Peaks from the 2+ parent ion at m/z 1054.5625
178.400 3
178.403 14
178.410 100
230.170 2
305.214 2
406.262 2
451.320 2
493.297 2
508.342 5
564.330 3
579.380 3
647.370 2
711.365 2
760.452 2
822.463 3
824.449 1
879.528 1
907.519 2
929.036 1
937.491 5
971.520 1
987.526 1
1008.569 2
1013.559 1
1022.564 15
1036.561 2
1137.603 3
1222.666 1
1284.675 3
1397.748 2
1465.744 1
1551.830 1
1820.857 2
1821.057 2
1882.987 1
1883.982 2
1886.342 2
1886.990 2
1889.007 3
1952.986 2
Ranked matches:
- (tmtpro)-TSAM(ox)LFTVDNEAGK(tmtpro) (0.99)
Modified residues: a TMTpro tag on the N-terminus, oxidation on M4 and a TMTpro tag on K14 | Precursor mass error: -0.6 ppm | Matched intensity: 33% | Bonds covered: 12 of 13 | Protein match: Alanine--tRNA ligase, cytoplasmic (AARS1, P49588) | Protein positions: 885-898 | Cleavage: one end was not made by the enzyme | Residues whose order the peaks leave open: N10-E11
Marked peaks: 1022.56 is prec-CH4SO^2, 508.34 is y2, 937.49 is y6, 564.33 is b3, 822.46 is y5, 579.38 is y3, 1284.68 is y9, 1137.60 is y8, 647.37 is b4-CH4SO, 451.32 is y1, 907.52 is b6-CH4SO, 711.37 is b4, 760.45 is b5-CH4SO, 305.21 is tag ion, 493.30 is b2, 406.26 is b1, 1008.57 is b7-CH4SO, 1397.75 is y10, 1036.56 is y7, 824.45 is b5, 1222.67 is b9-CH4SO, 1551.83 is y12-CH4SO, 1465.74 is b11-CH4SO, 971.52 is b6

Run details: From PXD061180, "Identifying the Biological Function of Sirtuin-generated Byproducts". Taxonomy: Homo sapiens. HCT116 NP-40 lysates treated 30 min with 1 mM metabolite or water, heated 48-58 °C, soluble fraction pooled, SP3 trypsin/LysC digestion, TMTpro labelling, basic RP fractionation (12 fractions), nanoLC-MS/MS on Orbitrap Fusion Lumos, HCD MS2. Conditions of this sample: strain: HCT116; material: cell lysate; extract: soluble fraction after 48-58 °C heat gradient; multiplexed treatments: water control, O-acetyl-ADP-ribose, ADP-ribose, nicotinamide, NAD, AMP (1 mM each). Digestion: trypsin. Fragmentation: HCD; instrument: Orbitrap Fusion Lumos.